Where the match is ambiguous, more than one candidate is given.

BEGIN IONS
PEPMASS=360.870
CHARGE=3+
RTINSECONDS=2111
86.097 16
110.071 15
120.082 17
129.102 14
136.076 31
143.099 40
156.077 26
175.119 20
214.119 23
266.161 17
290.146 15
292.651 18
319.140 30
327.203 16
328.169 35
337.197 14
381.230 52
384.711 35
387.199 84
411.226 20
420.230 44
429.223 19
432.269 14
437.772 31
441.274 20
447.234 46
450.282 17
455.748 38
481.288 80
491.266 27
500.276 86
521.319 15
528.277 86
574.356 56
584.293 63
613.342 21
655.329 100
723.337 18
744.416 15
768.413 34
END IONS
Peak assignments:
86.097,imm(L/I)
110.071,imm(H)
136.076,imm(Y)
156.077,y1
214.119,internal AAA
266.161,internal HK
292.651,y4(2+)
319.140,y2
327.203,internal AAAL
328.169,y5(2+)
337.197,internal AHK
384.711,y6(2+)
420.230,y7(2+)
429.223,y3-H2O
447.234,y3
450.282,internal LAHK
455.748,y8(2+)
491.266,y9(2+)
584.293,y4
655.329,y5
768.413,y6
Top hit: VAAALAHKYH (prob. 0.99)
Monoisotopic mass: 1079.5876 Da; Share of listed intensity explained: 49%; Bond coverage: 9 of 9; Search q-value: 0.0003; Neutral mass: 1079.588 Da; Specificity: one end was not made by the enzyme; Order not shown by the fragments: none

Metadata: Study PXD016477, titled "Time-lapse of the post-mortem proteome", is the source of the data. Species: Mus musculus. This study follows the proteome of the mouse mandible (dentary) through post-mortem time to see which cellular pathways persist or change after death. Dentaries from adult male mice kept at 21 °C after death were collected at 1, 3, 6, 24, 96, 168 and 720 h post-mortem, with three or four dentaries per time point, and compared by label-free spectral counting. Recorded for this sample: strain: CBB6F1; material: mandible (dentary); genotype: wild type; treatment: post-mortem at 21 °C; time: 24 h post-mortem. The proteins were cleaved with trypsin. Acquisition was done on Q Exactive.